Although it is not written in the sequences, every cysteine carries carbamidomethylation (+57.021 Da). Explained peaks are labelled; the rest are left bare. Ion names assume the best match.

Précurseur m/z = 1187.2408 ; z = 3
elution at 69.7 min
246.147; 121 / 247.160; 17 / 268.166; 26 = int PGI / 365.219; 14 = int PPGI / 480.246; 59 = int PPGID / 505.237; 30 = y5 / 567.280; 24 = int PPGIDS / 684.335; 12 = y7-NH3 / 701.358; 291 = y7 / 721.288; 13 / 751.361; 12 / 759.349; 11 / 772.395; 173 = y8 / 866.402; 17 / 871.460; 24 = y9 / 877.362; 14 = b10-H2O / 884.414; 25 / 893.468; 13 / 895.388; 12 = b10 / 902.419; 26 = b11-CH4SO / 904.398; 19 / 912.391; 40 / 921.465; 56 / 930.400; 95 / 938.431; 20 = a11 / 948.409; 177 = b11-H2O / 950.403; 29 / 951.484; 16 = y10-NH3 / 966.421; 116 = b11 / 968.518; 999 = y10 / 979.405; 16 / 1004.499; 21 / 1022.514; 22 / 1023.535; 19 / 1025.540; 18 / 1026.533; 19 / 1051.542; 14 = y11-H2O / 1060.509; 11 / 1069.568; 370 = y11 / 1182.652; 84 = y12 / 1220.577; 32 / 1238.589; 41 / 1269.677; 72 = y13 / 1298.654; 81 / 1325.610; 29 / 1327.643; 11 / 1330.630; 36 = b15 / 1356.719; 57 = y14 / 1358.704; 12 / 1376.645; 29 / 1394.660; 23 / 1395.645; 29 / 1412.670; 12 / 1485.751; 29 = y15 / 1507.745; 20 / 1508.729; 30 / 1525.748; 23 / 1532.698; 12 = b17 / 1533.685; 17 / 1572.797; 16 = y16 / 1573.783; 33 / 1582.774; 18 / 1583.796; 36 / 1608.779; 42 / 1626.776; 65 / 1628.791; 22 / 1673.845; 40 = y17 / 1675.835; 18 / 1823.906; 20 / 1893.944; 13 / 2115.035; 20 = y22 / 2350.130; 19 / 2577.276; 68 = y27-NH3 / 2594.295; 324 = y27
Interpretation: GGIGSSTSM[Oxidation]TAPPGIDSPSGITSESSLTPVAPVSGDAR 0.90
Mods: oxidation on M9
Elemental formula: C147H243N41O59S
Calculated mass: 3558.6996 Da
Explained intensity: 71%
Source protein: Conidiation-specific expression protein (SMACR_04887, A0A8S8ZHG7)
Taxon: Sordaria macrospora
Neutral mass: 3558.701 Da
Residues the ladder does not order: G1-T10, P12-I15, P18-I21, P32-V33, S34-R38

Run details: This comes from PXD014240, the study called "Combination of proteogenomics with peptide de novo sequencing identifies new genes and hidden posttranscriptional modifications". The sample was taken from Sordaria macrospora. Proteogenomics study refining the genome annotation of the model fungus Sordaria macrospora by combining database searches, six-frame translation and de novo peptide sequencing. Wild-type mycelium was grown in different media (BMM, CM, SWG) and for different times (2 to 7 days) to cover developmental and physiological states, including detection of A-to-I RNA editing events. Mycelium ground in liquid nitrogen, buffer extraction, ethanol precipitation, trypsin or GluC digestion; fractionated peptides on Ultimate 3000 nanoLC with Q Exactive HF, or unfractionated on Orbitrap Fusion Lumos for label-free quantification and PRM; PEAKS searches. Experimental condition: strain: R19027 (wild type); genotype: wild type; genome: PRJNA391581; material: mycelium; time: 7 days; medium: BMM liquid medium; method: trypsin digestion, pH 8. The digesting enzyme was trypsin.